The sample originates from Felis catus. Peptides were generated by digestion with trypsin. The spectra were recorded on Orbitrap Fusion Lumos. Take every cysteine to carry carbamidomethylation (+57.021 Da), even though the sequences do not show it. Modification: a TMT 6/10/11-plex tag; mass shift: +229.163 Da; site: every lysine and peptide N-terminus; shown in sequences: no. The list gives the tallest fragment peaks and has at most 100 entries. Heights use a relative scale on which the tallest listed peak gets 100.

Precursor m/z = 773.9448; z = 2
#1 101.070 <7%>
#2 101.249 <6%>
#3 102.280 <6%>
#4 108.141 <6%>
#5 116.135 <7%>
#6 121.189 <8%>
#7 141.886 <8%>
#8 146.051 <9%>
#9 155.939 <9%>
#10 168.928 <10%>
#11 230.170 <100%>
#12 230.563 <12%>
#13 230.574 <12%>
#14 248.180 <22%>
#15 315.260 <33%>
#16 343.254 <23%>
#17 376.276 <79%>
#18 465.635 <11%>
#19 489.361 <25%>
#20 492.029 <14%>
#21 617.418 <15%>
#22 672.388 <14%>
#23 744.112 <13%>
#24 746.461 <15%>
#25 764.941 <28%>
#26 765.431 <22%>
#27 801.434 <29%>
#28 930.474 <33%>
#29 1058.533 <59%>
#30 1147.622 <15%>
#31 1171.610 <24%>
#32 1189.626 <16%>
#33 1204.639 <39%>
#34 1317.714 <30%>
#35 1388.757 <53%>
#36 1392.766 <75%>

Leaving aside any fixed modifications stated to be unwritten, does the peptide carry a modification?
No, none.

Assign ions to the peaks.
imm Q 101.070, cleaved tag 230.170, a1+ 315.260, b1+ 343.254, y1+ 376.276, y2+ 489.361, y3+ 617.418, b5+ 672.388, y4+ 746.461, prec-H2O++ 764.941, prec-NH3++ 765.431, b6+ 801.434, b7+ 930.474, b8+ 1058.533, y8+ 1147.622, b9+ 1171.610, y9+ 1204.639

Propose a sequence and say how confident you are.
LGGSQEEQIK
Confidence: high
Lower-ranked matches: none close